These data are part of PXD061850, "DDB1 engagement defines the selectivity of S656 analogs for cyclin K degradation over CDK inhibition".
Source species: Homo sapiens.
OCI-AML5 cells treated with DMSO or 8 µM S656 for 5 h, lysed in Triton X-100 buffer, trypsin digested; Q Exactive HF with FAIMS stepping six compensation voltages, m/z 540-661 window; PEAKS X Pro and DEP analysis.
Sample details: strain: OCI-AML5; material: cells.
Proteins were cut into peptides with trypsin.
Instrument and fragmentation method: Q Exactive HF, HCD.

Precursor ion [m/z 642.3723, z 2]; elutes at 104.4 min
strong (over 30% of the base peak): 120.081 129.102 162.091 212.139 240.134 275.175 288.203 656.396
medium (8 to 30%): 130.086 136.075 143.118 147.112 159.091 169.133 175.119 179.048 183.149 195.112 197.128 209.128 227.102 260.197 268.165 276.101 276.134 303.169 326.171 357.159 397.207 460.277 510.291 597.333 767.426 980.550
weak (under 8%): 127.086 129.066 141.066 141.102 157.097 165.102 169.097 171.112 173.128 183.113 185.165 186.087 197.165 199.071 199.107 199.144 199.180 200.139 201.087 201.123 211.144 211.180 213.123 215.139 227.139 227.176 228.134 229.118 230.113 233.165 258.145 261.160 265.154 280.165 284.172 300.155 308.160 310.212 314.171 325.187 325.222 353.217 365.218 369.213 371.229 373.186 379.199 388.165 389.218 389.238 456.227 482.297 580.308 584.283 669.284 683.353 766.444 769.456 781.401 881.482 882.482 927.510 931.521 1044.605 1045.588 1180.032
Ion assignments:
| m/z | ion |
|---|---|
| 120.081 | Imm-F |
| 129.102 | y1-18 |
| 130.086 | y1-17 |
| 141.066 | b1 |
| 147.112 | y1 |
| 212.139 | a2 |
| 240.134 | b2 |
| 260.197 | y2 |
| 268.165 | internal PVA |
| 300.155 | internal VAE |
| 314.171 | internal AEL |
| 325.187 | internal QPV |
| 325.222 | a3 |
| 353.217 | b3 |
| 371.229 | y3-18 |
| 373.186 | internal FQP |
| 389.218 | internal IFQ |
| 389.238 | y3 |
| 397.207 | internal PVAE |
| 460.277 | y4 |
| 510.291 | internal PVAEL |
| 656.396 | y6 |
| 766.444 | y7-18 |
| 767.426 | y7-17 |
| 931.521 | y8 |
| 1044.605 | y9 |
Candidate: (+26.02)-NVIFQPVAELK (prob. 90%)
PTMs: an acetaldehyde adduct on the N-terminus
Precursor mass error: +1.2 ppm
Explained intensity: 43%
Bonds covered: 8 of 10
Source protein: ATP-dependent 6-phosphofructokinase, platelet type (PFKP, Q01813)
Position in protein: 726-736
Species: Homo sapiens